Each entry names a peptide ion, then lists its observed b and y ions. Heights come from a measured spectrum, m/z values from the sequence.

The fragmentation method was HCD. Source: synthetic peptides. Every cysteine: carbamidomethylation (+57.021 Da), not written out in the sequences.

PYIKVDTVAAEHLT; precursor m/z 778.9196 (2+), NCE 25
662.848;1000 <b12++>
719.390;1000 <b13++>
261.123;667 <b2>
648.862;444 <y12++>
374.207;333 <b3>
1187.631;333 <b11>
370.208;222 <y3>
502.302;222 <b4>
641.325;222 <y6>
956.468;222 <y9>
1055.537;222 <y10>
1183.632;222 <y11>
592.320;111 <y11++>
601.371;111 <b5>
841.441;111 <y8>
916.514;111 <b8>

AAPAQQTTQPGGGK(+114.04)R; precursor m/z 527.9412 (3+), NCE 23
343.191;1000 <y6++>
685.374;1000 <y6>
720.371;781 <y13++>
897.442;187 <b9>
143.081;156 <b2>
588.321;94 <y5>
531.300;78 <y4>
508.268;62 <y9++>
567.289;62 <b6>
407.220;47 <y7++>
439.230;47 <b5>
572.297;47 <y10++>
636.326;47 <y11++>
668.336;47 <b7>
671.845;47 <y12++>
769.384;47 <b8>
813.433;47 <y7>
311.171;31 <b4>
457.744;16 <y8++>
474.278;16 <y3>

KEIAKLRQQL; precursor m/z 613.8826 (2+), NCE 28
969.620;1000 <y8>
856.536;900 <y7>
657.404;570 <y5>
1098.663;530 <y9>
549.835;520 <y9++>
548.335;500 <b9++>
785.499;470 <y6>
485.314;340 <y8++>
371.229;280 <b3>
544.320;240 <y4>
442.266;200 <b4>
570.361;200 <b5>
839.546;140 <b7>
258.145;130 <b2>
683.445;100 <b6>
484.306;60 <b8++>
967.605;50 <b8>
428.772;40 <y7++>

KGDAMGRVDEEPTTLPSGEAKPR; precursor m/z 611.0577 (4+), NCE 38
841.453;1000 <y8>
594.769;640 <b11++>
744.400;570 <y7>
421.230;470 <y8++>
657.368;340 <y6>
471.304;260 <y4>
272.172;180 <y2>
693.820;170 <b13++>
643.296;150 <b12++>
1188.531;150 <b11>
175.119;130 <y1>
530.248;120 <b10++>
372.704;90 <y7++>
465.727;90 <b9++>
329.188;70 <y6++>
301.151;60 <b3>
400.267;60 <y3>
600.346;60 <y5>
930.446;50 <b9>
1059.489;40 <b10>
954.537;30 <y9>
372.188;20 <b4>
477.772;20 <y9++>
503.228;20 <b5>
800.885;20 <b15++>
815.419;20 <b8>
1055.584;20 <y10>
578.820;10 <y11++>
716.351;10 <b7>

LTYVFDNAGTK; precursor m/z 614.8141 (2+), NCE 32
752.357;1000 <y7>
1014.489;470 <y9>
851.426;410 <y8>
215.139;350 <b2>
605.289;230 <y6>
490.262;210 <y5>
305.182;110 <y3>
1115.537;90 <y10>
376.219;80 <y4>
378.202;70 <b3>
981.468;50 <b9>
147.113;30 <y1>